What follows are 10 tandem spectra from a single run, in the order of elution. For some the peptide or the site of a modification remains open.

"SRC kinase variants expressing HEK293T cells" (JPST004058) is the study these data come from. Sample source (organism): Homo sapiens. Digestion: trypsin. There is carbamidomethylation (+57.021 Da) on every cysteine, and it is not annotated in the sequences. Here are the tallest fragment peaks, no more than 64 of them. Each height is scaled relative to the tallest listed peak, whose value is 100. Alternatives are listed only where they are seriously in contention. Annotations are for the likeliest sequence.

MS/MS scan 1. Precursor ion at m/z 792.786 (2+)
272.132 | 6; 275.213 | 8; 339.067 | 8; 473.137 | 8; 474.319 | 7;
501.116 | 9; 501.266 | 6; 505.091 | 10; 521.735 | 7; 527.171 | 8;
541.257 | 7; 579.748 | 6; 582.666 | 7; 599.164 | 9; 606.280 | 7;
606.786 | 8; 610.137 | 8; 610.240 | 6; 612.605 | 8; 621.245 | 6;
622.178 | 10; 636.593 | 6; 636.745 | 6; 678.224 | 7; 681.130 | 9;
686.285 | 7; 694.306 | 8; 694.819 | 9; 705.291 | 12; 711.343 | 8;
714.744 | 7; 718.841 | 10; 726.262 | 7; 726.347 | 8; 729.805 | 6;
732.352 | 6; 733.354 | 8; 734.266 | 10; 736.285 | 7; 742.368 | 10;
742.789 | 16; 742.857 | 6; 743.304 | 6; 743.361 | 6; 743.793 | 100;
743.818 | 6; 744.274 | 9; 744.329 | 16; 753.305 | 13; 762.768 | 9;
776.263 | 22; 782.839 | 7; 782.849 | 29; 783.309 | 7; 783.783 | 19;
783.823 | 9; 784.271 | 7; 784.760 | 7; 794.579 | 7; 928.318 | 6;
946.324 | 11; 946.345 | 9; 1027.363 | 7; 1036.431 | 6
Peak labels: 946.324 is y5+ | 272.132 is b2+ +DR | 928.318 is y5-H2O+ | 726.262 is y9-H2O++ | 621.245 is b5-H2O+ | 743.793 is prec-H3PO4++ | 783.783 is prec-H2O++ | 784.271 is prec-NH3++
Best match: DRHDDY(ph)Y(ph)RER
Confidence in the match: possible, 60%
Alternative assignments: none of these [possible, 40%]

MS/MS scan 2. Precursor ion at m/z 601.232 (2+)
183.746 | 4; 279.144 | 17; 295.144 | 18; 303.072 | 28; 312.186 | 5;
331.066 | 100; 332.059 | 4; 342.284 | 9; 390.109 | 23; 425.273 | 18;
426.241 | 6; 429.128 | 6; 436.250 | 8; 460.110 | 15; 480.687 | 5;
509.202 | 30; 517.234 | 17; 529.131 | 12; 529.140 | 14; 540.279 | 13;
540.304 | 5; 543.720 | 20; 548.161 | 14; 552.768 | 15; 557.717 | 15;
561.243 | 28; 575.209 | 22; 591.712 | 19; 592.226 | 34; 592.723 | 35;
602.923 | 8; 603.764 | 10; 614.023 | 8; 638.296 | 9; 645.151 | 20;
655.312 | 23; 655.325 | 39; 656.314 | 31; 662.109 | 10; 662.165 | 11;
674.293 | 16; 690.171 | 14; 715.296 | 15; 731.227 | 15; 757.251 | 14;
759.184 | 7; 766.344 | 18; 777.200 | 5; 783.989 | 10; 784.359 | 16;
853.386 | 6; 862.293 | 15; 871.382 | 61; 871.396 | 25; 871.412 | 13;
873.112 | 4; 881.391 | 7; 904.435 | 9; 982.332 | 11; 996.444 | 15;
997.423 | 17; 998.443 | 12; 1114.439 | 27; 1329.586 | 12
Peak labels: 540.279 is y4+ | 655.312 is y5+ +D | 784.359 is y6+ +E | 871.396 is y7+ +S | 1114.439 is y8+ +Y(ph) | 557.717 is y8++ | 331.066 is b2+ +SY(ph) | 662.165 is b5+ +SED | 777.200 is b6+ +D | 638.296 is y5-NH3+ | 766.344 is y6-H2O+ | 853.386 is y7-H2O+ | 529.131 is b4-H2O+ | 759.184 is b6-H2O+ | 303.072 is a2+ | 390.109 is a3+ | 592.226 is prec-H2O++ | 592.723 is prec-NH3++ | 460.110 is int(Y(ph)SE)
Best match: SY(ph)SEDDIHR
Confidence in the match: confident, 99%
Modified residues: phosphorylation on Y2; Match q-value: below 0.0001; Residues whose order the peaks leave open: I7-R9

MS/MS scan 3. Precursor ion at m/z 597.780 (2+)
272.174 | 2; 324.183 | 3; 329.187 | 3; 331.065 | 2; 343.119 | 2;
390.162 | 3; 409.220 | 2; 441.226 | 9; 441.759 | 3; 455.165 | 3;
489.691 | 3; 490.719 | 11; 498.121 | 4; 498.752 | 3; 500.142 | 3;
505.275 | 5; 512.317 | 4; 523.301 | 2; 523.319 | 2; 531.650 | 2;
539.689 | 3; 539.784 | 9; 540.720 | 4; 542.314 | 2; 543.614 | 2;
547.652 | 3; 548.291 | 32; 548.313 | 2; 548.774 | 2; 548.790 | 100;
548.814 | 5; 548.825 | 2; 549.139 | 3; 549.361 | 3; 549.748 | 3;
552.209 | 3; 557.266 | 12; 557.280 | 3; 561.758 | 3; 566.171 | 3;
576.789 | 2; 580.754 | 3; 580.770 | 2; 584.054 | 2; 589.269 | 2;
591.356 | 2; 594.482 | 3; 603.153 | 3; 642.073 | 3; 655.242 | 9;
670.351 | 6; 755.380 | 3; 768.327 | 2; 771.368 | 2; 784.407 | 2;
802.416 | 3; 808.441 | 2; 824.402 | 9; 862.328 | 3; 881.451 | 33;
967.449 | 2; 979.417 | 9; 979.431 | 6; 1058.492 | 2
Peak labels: 655.242 is y5+ | 768.327 is y6+ +L | 979.431 is y8+ +PN | 557.266 is y5-H3PO4+ | 670.351 is y6-H3PO4+ | 784.407 is y7-H3PO4+ | 881.451 is y8-H3PO4+ | 441.226 is y8-H3PO4++ | 505.275 is y9-H3PO4++ | 409.220 is b4-H2O+ | 548.790 is prec-H3PO4++ | 589.269 is prec-NH3++
Best match: SKPNLPS(ph)ESR
Confidence in the match: possible, 50%
Alternative assignments: SKPNLPSES(ph)R [possible, 50%]
Organism: Homo sapiens

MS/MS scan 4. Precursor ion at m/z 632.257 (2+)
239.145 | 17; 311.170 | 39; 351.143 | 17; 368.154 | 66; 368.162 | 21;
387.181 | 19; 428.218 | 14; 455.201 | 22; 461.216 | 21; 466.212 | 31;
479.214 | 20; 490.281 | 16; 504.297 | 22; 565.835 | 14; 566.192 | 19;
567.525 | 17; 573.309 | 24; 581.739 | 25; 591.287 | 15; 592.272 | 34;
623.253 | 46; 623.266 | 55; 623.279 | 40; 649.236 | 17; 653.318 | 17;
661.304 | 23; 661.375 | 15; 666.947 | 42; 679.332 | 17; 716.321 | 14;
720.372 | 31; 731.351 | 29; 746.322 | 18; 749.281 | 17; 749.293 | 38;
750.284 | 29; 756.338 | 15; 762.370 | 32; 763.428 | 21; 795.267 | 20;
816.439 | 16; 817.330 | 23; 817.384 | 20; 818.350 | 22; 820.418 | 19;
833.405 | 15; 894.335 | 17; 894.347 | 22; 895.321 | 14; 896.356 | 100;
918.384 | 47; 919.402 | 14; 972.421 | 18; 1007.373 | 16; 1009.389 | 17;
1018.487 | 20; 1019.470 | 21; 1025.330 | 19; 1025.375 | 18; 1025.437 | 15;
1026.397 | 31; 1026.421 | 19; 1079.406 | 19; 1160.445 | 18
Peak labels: 749.281 is y5+ | 896.356 is y6+ +F | 581.739 is y8++ +HE | 368.154 is b3+ +THE | 1007.373 is y7-H2O+ | 623.253 is prec-H2O++
Best match: THEFTEY(ph)TR
Confidence in the match: likely, 80%
Alternative assignments: none of these [unlikely, 20%]

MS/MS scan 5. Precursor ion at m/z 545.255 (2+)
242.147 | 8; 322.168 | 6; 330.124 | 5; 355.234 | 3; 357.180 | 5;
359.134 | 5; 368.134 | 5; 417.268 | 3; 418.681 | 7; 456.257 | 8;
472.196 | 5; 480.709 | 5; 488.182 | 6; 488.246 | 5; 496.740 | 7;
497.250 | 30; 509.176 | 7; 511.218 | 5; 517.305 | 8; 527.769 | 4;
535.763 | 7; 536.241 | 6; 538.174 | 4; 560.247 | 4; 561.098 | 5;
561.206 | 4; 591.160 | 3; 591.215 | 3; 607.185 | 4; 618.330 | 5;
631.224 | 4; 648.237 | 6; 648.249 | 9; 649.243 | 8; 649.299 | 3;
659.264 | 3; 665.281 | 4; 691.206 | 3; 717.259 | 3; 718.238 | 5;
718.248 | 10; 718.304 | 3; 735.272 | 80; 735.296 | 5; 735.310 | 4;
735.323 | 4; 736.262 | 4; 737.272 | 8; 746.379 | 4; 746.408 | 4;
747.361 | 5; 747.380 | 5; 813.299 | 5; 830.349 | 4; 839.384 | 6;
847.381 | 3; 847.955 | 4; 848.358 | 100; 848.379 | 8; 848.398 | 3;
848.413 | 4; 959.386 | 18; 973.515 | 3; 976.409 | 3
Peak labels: 591.215 is y4+ | 648.237 is y5+ +G | 735.272 is y6+ +S | 368.134 is y6++ | 848.358 is y7+ +I | 976.409 is y8+ +Q | 242.147 is b2+ +IQ | 355.234 is b3+ +I | 631.224 is y5-NH3+ | 717.259 is y6-H2O+ | 718.248 is y6-NH3+ | 359.134 is y6-H2O++ | 830.349 is y7-H2O+ | 959.386 is y8-NH3+ | 536.241 is prec-H2O++
Best match: IQISGSNY(ph)K
Confidence in the match: probable, 95%
Modified residues: phosphorylation on Y8; Organism: Homo sapiens; Residues whose order the peaks leave open: S6-K9

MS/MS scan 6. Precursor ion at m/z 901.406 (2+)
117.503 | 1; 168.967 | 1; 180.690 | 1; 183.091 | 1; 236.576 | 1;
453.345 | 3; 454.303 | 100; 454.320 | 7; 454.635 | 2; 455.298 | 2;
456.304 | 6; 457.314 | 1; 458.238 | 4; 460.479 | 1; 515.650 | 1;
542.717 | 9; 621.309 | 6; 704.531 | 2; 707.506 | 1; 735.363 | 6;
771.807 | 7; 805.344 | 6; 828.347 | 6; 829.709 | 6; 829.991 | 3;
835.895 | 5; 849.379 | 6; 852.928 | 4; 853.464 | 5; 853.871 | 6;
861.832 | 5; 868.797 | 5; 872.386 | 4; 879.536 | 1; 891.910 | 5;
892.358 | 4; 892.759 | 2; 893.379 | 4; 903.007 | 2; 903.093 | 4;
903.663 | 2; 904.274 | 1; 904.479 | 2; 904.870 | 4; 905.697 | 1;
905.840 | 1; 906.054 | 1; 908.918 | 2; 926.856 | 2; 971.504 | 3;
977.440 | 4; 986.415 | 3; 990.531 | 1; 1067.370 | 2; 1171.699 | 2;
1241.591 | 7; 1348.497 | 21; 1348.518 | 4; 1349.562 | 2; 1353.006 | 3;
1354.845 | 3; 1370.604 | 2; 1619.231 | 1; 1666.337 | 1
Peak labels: 454.303 is y4+ | 986.415 is y8+ | 1241.591 is y10+ +VR | 621.309 is y10++ | 1348.497 is b11+ | 771.807 is b13++ +PP | 828.347 is b14++ +L | 849.379 is y14-NH3++
Best match: SSQEEVRSY(ph)SDPPLK
Confidence in the match: probable, 85%
Alternative assignments: none of these [unlikely, 15%]
Modified residues: phosphorylation on Y9; Organism: Homo sapiens; Residues whose order the peaks leave open: S1-E5, V6-R7, S8-D11

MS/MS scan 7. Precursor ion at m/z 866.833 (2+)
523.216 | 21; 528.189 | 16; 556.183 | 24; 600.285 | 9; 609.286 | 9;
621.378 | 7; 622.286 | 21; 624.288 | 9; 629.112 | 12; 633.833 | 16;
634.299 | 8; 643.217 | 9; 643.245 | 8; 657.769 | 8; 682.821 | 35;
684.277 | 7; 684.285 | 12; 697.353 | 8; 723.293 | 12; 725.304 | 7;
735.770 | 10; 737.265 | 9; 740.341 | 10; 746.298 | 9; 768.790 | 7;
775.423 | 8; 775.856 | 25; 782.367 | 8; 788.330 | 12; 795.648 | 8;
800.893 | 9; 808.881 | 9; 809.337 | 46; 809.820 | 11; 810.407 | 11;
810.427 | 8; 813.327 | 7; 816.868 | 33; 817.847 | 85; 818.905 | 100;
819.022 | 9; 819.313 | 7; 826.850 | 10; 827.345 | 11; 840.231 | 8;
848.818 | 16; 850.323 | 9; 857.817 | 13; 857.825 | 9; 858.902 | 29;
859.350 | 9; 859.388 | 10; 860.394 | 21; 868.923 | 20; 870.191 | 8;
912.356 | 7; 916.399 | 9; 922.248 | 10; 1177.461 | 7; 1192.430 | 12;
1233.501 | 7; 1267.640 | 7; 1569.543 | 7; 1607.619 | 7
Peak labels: 523.216 is y4+ | 622.286 is y5+ +V | 1177.461 is y10+ | 657.769 is y11++ +H | 723.293 is y12++ +M | 556.183 is b5+ | 643.217 is b6+ +S | 912.356 is b9-H3PO4+ | 1192.430 is b11-H2O+ | 528.189 is a5+ | 817.847 is prec-H3PO4++ | 857.825 is prec-H2O++
Best match: DGDMHSS(ph)SLTVECSK
Confidence in the match: possible, 45%
Alternative assignments: DGDMHSSS(ph)LTVECSK [unlikely, 35%]; DGDMHS(ph)SSLTVECSK [unlikely, 10%]; DGDMHSSSLT(ph)VECSK [unlikely, 5%]
Organism: Homo sapiens

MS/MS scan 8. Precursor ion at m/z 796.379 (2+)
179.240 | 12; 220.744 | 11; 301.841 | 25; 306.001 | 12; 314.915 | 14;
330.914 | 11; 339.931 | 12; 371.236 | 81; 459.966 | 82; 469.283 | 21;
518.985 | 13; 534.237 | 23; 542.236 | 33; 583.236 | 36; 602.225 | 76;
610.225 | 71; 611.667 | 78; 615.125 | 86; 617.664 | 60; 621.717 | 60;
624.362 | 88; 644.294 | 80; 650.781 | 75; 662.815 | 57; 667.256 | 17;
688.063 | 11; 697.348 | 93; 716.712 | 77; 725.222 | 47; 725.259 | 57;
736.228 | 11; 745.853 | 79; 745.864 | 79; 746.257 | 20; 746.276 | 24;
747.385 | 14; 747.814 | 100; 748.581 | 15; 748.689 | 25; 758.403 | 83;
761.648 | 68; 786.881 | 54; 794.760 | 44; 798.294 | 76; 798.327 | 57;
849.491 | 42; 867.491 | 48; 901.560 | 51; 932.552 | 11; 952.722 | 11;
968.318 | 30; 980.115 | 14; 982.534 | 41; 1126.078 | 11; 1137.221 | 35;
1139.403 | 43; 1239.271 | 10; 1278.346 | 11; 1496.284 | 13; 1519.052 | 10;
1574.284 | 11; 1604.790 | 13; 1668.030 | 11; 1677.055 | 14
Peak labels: 371.236 is y3+ +PVR | 867.491 is y8+ | 982.534 is y9+ +D | 745.853 is y13++ | 610.225 is b5+ | 725.259 is b6+ +D | 849.491 is y8-H2O+ | 747.385 is prec-H3PO4++
Best match: TPPY(ph)ADPSLQAPVR
Confidence in the match: probable, 90%
Modified residues: phosphorylation on Y4; Organism: Homo sapiens; Residues whose order the peaks leave open: P2-A5, P7-A11, P12-R14

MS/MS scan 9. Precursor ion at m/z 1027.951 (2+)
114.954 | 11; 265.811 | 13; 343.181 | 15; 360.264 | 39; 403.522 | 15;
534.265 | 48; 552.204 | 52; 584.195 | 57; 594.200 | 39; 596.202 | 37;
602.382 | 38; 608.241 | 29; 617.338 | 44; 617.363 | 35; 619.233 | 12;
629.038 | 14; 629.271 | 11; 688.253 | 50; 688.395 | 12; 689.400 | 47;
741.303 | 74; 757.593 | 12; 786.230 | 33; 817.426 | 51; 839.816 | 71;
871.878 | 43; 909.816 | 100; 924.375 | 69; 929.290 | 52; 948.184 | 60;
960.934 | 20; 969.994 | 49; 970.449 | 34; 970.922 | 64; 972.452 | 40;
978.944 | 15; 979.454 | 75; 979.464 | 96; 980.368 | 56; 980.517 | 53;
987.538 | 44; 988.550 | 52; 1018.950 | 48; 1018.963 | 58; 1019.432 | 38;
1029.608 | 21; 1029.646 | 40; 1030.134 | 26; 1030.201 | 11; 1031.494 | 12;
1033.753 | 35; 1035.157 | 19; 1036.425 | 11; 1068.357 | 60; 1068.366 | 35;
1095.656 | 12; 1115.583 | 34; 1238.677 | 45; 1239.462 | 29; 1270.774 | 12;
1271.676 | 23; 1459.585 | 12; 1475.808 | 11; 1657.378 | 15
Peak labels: 617.363 is y5+ | 688.395 is y6+ +A | 817.426 is y7+ +E | 987.538 is y9+ +AV | 1115.583 is y10+ +Q | 970.922 is y19++ | 619.233 is b7+ | 786.230 is b8+ +S(ph) | 1068.366 is b11+ +PGQ | 688.253 is b8-H3PO4+ | 978.944 is prec-H3PO4++ | 1018.950 is prec-H2O++ | 1019.432 is prec-NH3++ | 988.550 is y9+ 13C
Best match: NGTSGSDS(ph)PGQAVEAEEIVK
Confidence in the match: likely, 80%
Alternative assignments: NGTS(ph)GSDSPGQAVEAEEIVK [unlikely, 5%]; none of these [unlikely, 15%]
Organism: Homo sapiens

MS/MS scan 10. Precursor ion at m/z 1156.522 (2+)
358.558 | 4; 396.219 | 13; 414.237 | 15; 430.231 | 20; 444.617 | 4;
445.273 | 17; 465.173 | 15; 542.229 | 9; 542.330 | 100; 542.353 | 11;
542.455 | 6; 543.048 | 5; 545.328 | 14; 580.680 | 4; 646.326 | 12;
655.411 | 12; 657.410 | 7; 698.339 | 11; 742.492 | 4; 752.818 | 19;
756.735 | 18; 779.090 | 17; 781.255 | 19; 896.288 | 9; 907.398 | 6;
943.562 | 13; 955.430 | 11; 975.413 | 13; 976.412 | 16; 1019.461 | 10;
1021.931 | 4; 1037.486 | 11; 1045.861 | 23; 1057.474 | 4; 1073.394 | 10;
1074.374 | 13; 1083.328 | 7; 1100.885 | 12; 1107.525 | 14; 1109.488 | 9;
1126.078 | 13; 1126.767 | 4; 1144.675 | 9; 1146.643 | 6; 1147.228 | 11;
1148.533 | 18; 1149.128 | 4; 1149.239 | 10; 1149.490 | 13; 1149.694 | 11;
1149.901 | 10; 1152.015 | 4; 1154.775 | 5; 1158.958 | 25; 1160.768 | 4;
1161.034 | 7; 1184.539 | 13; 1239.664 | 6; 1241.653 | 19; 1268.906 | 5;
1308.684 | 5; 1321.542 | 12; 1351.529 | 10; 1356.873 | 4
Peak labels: 445.273 is y4+ | 542.330 is y5+ +P | 655.411 is y6+ +I | 1239.664 is y12+ | 1073.394 is b8+ | 1308.684 is y13-H3PO4+ | 975.413 is b8-H3PO4+ | 1107.525 is prec-H3PO4++ | 976.412 is b8-H3PO4+ 13C
Best match: YLQEEENS(ph)PPSDSTIPGIQK
Confidence in the match: probable, 90%
Modified residues: phosphorylation on S8; Organism: Homo sapiens; Residues whose order the peaks leave open: Y1-S8, P9-T14, G17-K20